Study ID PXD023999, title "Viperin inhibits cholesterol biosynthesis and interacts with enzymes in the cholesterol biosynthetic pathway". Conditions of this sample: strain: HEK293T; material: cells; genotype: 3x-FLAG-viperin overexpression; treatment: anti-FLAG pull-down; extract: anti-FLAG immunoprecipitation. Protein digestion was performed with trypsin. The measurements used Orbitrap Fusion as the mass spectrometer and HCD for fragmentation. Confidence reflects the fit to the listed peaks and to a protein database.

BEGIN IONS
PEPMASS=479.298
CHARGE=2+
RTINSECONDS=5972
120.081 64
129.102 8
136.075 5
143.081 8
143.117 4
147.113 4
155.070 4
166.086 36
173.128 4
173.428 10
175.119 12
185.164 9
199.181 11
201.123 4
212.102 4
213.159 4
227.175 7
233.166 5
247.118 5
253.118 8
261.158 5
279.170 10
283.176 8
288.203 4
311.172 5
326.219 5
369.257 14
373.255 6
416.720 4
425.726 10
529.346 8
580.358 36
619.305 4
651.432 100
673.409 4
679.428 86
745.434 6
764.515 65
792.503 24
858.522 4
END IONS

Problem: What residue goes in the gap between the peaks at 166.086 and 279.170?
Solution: That is a gap of 113.084, so it matches leucine or isoleucine (L/I) (residue mass 113.084).

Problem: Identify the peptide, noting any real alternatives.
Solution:
- VLRPGGVLF (prob. 0.99)

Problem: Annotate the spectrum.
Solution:
- 166.086: y1 +F
- 279.170: y2 +L
- 745.434: y7
- 858.522: y8 +L
- 213.159: b2 +VL
- 369.257: b3 +R
- 580.358: b6 +PGG
- 679.428: b7 +V
- 792.503: b8 +L
- 261.158: y2-H2O
- 185.164: a2
- 651.432: a7
- 764.515: a8
- 212.102: internal-PGG
- 311.172: internal-PGGV
- 120.081: imm F

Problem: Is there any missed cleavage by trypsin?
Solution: No missed cleavages.

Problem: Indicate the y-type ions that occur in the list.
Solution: y1, y2, y7 and y8.